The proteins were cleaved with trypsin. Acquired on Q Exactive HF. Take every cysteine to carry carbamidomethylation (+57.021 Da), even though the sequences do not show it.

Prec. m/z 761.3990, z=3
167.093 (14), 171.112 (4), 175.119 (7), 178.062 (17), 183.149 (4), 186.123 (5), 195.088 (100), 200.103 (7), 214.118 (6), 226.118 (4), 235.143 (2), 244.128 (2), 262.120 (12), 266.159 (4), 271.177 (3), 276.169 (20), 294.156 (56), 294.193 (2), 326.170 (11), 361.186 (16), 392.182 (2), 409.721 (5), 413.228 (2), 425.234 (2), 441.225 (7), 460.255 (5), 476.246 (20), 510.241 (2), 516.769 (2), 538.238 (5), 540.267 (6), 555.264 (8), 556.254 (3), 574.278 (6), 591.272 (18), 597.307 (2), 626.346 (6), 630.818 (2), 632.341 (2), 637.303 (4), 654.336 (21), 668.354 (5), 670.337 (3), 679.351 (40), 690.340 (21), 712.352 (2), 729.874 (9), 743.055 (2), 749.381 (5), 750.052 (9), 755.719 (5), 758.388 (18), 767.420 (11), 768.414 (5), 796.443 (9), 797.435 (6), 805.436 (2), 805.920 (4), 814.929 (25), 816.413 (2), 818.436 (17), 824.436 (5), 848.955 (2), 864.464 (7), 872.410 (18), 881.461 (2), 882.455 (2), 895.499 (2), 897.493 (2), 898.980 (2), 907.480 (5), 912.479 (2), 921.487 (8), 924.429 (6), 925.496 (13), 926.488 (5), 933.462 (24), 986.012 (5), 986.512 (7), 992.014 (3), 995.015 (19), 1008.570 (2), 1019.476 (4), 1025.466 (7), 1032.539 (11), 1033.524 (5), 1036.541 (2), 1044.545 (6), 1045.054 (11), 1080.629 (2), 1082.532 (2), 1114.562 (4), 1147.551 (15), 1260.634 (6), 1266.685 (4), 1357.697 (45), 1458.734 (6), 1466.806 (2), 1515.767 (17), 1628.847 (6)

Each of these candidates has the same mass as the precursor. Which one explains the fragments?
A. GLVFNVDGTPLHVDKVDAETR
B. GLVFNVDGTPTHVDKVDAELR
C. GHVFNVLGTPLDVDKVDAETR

C: GHVFNVLGTPLDVDKVDAETR.

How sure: confident, 99%
Peak labels: 175.119: y_1 | 276.169: y_2 | 476.246: y_4 | 591.272: y_5 | 690.340: y_6 | 818.436: y_7 | 409.721: y_7++ | 933.462: y_8 | 1032.539: y_9 | 516.769: y_9++ | 1147.551: y_10 | 574.278: y_10++ | 1260.634: y_11 | 630.818: y_11++ | 1357.697: y_12 | 679.351: y_12++ | 1458.734: y_13 | 729.874: y_13++ | 1515.767: y_14 | 758.388: y_14++ | 1628.847: y_15 | 814.929: y_15++ | 864.464: y_16++ | 921.487: y_17++ | 995.015: y_18++ | 1044.545: y_19++ | 195.088: b_2 | 294.156: b_3 | 441.225: b_4 | 555.264: b_5 | 654.336: b_6 | 767.420: b_7 | 824.436: b_8 | 925.496: b_9 | 670.337: y_12-H2O++ | 749.381: y_14-H2O++ | 805.920: y_15-H2O++ | 912.479: y_17-H2O++ | 986.012: y_18-H2O++ | 986.512: y_18-NH3++ | 538.238: b_5-NH3 | 637.303: b_6-NH3 | 907.480: b_9-H2O | 167.093: a_2 | 266.159: a_3 | 413.228: a_4 | 796.443: a_8 | 897.493: a_9 | 755.719: prec-NH3+++ | 171.112: int(LG) | 186.123: int(NV-CO) | 214.118: int(NV) | 244.128: int(DK) | 262.120: int(FN) | 326.170: int(PLD) | 361.186: int(VFN) | 460.255: int(VFNV) | 540.267: int(PLDVD) | 1045.054: y_19++ M+1